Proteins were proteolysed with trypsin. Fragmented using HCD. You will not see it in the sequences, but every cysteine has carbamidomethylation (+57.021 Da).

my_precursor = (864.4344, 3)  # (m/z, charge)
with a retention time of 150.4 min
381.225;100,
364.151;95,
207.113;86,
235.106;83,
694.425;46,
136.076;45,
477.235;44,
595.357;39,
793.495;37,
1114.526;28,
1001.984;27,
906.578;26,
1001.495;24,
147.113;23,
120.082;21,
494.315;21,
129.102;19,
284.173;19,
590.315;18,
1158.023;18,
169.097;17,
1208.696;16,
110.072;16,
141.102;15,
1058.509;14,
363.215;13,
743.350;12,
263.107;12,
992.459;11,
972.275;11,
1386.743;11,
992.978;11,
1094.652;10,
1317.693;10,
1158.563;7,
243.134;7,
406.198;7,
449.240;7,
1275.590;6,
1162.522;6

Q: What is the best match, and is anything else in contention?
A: AYEIICQTM[Oxidation]QENSTLVVTLPHK
Match confidence: very strong, 99%

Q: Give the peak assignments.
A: 147.113 is y1, 284.173 is y2, 381.225 is y3, 494.315 is y4, 595.357 is y5, 694.425 is y6, 793.495 is y7, 906.578 is y8, 1094.652 is y10, 1208.696 is y11, 1001.495 is y17 2+, 235.106 is b2, 364.151 is b3, 477.235 is b4, 590.315 is b5, 129.102 is y1-H2O, 363.215 is y3-H2O, 992.978 is y17-NH3 2+, 207.113 is a2, 449.240 is a4, 243.134 is EI internal, 406.198 is YEI internal, 110.072 is Imm-H, 136.076 is Imm-Y

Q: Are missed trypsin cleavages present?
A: No missed cleavages.

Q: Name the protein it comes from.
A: Urocanate hydratase (UROC1, Q96N76), residues 642 to 663.

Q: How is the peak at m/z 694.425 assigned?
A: For m/z 694.425, the assignment is y6: the last 6 residues (VTLPHK), charge 1+.